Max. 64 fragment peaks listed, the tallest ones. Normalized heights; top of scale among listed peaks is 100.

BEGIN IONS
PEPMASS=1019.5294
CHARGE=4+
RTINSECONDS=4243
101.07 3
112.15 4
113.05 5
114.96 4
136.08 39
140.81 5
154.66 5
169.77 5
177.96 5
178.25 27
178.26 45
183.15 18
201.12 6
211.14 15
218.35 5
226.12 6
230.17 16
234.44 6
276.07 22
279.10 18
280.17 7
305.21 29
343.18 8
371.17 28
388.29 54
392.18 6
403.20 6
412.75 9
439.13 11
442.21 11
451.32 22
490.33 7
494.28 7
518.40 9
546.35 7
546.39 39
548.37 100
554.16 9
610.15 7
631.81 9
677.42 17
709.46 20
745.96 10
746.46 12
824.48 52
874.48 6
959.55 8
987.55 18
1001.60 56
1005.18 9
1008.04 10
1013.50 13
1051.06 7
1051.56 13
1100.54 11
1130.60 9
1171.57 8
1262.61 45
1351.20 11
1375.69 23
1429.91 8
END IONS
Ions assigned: 451.32 y1 +K[TMTpro] | 548.37 y2 +P | 677.42 y3 +E | 1001.60 y6 +PQV | 745.96 y8²⁺ +GK[TMTpro] | 546.39 b2 +K[TMTpro]L | 709.46 b3 +Y | 824.48 b4 +D | 412.75 b4²⁺ | 987.55 b5 +Y | 494.28 b5²⁺ | 1262.61 b7 +C[Carbamidomethyl]D | 631.81 b7²⁺ | 1375.69 b8 +I | 1100.54 b23³⁺ | 518.40 a2 | 959.55 a5 | 183.15 int. IP-CO | 211.14 int. IP | 226.12 int. PQ | 276.07 int. C[Carbamidomethyl]D | 279.10 int. YD | 371.17 int. PLC[Carbamidomethyl] | 392.18 int. LYD | 439.13 int. DYC[Carbamidomethyl] | 442.21 int. PLC[Carbamidomethyl]A | 490.33 int. GK[TMTpro] | 554.16 int. DYC[Carbamidomethyl]D | 101.07 imm Q | 136.08 imm Y | 305.21 intact tag | 746.46 y8²⁺ iso1
Candidate: K[TMTpro]LYDYC[Carbamidomethyl]DIPLC[Carbamidomethyl]ASASSFEC[Carbamidomethyl]GK[TMTpro]PQVEPK[TMTpro]
Confidence in the match: confident
PTMs: a TMTpro tag on K1, carbamidomethylation on C6, carbamidomethylation on C11, carbamidomethylation on C19, a TMTpro tag on K21 and a TMTpro tag on K27
Elemental formula: C162[13C]21H287N37[15N]6O54S3
Mass error: +4.0 ppm
Share of listed intensity explained: 68%
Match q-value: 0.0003
Organism: Mus musculus
Residues the ladder does not order: K1-L2, C6-D7, P9-C19, G20-K21, P22-Q23

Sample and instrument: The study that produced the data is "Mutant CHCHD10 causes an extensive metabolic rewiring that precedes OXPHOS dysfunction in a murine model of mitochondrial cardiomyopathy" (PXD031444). Source species: Mus musculus. Experimental condition: material: heart. The protease used was trypsin. Spectra from Orbitrap Fusion Lumos, fragmentation method HCD.